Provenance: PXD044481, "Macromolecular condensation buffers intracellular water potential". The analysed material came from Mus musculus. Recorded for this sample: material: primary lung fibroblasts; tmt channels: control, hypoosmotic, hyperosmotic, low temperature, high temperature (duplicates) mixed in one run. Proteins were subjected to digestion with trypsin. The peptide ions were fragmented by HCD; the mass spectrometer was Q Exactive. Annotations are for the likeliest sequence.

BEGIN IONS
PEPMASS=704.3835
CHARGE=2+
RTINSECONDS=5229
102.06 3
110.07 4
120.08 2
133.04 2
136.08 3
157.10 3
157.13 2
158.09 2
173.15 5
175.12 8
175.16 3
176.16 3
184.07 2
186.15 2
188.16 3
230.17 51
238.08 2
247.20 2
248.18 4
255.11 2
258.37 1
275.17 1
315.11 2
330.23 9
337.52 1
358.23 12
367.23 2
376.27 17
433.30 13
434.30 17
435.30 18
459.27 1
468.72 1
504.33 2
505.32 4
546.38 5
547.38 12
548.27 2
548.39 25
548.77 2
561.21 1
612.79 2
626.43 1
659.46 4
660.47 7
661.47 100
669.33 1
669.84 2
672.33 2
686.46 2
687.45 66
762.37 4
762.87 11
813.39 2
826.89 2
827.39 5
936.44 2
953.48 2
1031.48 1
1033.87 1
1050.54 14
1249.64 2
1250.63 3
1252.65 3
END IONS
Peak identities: y1 175.12, y8 953.48, y9 1050.54, b1 358.23, b4 672.33, b6 936.44, y1-17 158.09, a1 330.23, imm C(cam) 133.04, imm Y 136.08, whole tag 230.17
Candidates:
- (tmt)-QPGC(cam)YTLALR (0.90)
PTMs: a TMT 6/10/11-plex tag on the N-terminus and carbamidomethylation on C4
Monoisotopic mass: 1406.7543 Da
Mass error: -1.3 ppm
Matched intensity: 22%
Cleavages seen: 5 of 9
Protein: Chimaerin (Chn2, Q3V2R3)
Location: 88-97
Organism: Mus musculus